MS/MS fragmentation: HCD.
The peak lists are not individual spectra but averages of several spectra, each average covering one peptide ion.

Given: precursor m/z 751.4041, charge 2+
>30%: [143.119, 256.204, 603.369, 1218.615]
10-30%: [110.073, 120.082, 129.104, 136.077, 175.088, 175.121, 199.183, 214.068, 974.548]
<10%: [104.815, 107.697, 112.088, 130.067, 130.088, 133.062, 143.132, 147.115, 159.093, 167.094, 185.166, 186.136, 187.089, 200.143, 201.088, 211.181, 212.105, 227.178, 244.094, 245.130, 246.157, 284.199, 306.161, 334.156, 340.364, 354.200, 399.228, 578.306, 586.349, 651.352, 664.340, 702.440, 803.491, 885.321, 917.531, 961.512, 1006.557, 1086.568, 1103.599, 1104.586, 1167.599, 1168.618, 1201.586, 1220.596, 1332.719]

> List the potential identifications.
(cam)-LLDEGNTVPFIAR (99%)

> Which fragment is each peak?
a1 = 143.119, a2 = 256.204, y5 = 603.369, y11 = 1218.615, Imm-F = 120.082, y1 = 175.121, y9 = 974.548, b3 = 399.228, b2 = 284.199, y10 isotope = 1104.586, y2 = 246.157, y10 = 1103.599, y6 = 702.440, y11-17 = 1201.586, Imm-R-17 = 112.088, y8 = 917.531, y7 = 803.491, y10-17 = 1086.568, internal-PF = 245.130, y5-17 = 586.349